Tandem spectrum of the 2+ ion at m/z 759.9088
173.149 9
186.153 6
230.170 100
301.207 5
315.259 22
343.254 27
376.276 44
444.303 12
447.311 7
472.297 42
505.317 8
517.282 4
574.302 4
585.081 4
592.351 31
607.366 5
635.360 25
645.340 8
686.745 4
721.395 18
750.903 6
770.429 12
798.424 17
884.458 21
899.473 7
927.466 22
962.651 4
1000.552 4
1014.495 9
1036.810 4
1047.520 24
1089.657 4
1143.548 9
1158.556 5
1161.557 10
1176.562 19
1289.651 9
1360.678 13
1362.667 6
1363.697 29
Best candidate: [TMT6plex]-LEYYESEK[TMT6plex]
Match probability: 99%
Chemical formula: C64[13C]8H109N11[15N]2O22; Explained intensity: 78%; Cleavages seen: 7 of 7; Observed mass: 1517.803 Da; Stretches of unproven order: none
Peaks accounted for: 230.17 cleaved tag, 376.28 y1, 472.30 b2, 592.35 y3, 343.25 b1, 635.36 b3, 1047.52 y6, 315.26 a1, 927.47 b5, 884.46 y5, 1176.56 y7, 721.40 y4, 798.42 b4, 444.30 a2, 770.43 a4, 1143.55 b7, 1014.50 b6, 505.32 y2, 899.47 a5, 750.90 prec-H2O(2+), 607.37 a3, 1158.56 y7-H2O

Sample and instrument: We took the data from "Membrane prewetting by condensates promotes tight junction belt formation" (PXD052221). Organism(s): Canis lupus familiaris. Recorded for this sample: strain: MDCK-II. Peptides were generated by digestion with trypsin. Spectrometer: Orbitrap Fusion Lumos.